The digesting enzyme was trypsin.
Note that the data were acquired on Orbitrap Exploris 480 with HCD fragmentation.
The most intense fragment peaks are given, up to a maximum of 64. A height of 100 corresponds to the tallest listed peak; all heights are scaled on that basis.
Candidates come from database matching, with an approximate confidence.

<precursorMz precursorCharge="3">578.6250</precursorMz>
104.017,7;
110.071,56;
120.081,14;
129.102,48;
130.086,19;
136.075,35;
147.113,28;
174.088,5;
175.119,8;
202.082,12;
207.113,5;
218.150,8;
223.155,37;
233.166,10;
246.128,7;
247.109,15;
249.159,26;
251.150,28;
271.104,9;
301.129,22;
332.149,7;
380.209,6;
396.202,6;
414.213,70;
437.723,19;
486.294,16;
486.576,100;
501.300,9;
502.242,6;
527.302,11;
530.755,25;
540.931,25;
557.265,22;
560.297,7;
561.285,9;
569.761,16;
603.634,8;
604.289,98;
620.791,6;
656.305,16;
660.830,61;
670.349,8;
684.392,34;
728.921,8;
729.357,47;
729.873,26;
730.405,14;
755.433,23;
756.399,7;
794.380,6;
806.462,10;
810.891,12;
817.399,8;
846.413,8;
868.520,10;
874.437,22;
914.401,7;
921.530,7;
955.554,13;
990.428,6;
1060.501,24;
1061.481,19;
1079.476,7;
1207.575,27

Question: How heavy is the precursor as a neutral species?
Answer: The value is 1732.853 Da, the product of (m/z − 1.00728) and 3.

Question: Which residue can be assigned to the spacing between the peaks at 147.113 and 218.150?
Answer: gap=71.037; residue=alanine (A); residue mass=71.037

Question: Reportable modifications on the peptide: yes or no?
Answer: No, none to report.

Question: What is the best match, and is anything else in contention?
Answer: IYHIFGEGGGEREAAK
Conf.: very strong, 99%

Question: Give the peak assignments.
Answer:
ion	m/z
y14+++	486.576
y12++	604.289
b3	414.213
y13++	660.830
immonium H	110.071
y1-H2O	129.102
y14++	729.357
int(HI-CO)	223.155
immonium Y	136.075
int(HI)	251.150
y1	147.113
y12	1207.575
a2	249.159
y15+++	540.931
y11++	530.755
y11	1060.501
int(YH)	301.129
y9	874.437
y1-NH3	130.086
y9++	437.723
immonium F	120.081
y15++	810.891
b4	527.302
int(YHIF)	561.285
y2	218.150
b3-H2O	396.202
y10++	502.242
b15++	794.380